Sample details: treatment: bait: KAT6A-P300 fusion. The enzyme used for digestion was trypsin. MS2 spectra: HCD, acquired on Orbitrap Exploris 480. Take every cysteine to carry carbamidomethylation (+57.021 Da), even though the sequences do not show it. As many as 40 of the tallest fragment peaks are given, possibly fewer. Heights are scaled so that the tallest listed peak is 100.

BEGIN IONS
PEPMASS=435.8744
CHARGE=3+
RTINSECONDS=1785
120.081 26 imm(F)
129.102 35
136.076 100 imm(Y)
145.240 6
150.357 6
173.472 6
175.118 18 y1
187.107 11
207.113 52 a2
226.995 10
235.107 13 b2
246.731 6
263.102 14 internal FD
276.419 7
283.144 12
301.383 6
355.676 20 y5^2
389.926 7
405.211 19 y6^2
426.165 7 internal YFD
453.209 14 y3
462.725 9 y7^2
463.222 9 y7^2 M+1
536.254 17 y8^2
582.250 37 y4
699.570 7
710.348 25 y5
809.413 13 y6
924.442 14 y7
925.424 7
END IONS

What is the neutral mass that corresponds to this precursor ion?
1304.601 Da, where the mass equals 3 times (m/z − 1.00728).

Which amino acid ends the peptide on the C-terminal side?
The residue is arginine (R).

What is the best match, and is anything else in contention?
AYFDVKEYDR 99%

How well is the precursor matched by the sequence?
The deviation from the calculated m/z of 435.8752 is -1.8 ppm.

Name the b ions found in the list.
b2.